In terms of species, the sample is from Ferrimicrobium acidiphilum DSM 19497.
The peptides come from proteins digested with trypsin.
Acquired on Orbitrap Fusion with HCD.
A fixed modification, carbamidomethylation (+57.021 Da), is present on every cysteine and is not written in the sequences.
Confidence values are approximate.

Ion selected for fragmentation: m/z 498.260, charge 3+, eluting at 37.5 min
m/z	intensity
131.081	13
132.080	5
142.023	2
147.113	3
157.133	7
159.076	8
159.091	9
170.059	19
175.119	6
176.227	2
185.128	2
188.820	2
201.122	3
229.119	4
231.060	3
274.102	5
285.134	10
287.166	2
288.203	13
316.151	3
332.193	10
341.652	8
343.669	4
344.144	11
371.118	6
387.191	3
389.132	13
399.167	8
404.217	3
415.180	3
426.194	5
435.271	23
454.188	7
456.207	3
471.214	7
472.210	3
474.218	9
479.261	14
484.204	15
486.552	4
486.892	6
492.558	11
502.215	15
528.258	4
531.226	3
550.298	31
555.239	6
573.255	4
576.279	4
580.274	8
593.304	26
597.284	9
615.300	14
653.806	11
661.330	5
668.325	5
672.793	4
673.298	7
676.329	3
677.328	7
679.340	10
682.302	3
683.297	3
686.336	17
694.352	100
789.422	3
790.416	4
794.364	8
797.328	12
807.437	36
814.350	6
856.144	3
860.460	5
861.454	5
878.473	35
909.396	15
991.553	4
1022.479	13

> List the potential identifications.
SADDLLAITNFGQK
How sure: 99%

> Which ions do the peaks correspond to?
a2 at 131.08, y1 at 147.11, int LA-CO at 157.13, b2 at 159.08, int LA at 185.13, int DL-CO at 201.12, int DL at 229.12, int DD at 231.06, b3 at 274.10, y3 at 332.19, int DDL at 344.14, b4-H2O at 371.12, b4 at 389.13, y7 2+ at 404.22, int ADDL at 415.18, a5 at 474.22, y4 at 479.26, b5-H2O at 484.20, b5 at 502.22, y5-NH3 at 576.28, y5 at 593.30, b6-H2O at 597.28, b6 at 615.30, b7-H2O at 668.33, y6-NH3 at 677.33, b7 at 686.34, y6 at 694.35, y7-H2O at 789.42, y7-NH3 at 790.42, y7 at 807.44, y8-H2O at 860.46, y8-NH3 at 861.45, y8 at 878.47, y9 at 991.55

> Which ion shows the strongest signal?
Assignment for m/z 694.352: y6, i.e. the last 6 residues (TNFGQK), charge 1+.

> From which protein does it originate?
DNA-directed RNA polymerase subunit alpha (rpoA, A0A0D8FWV2), residues 279 to 292.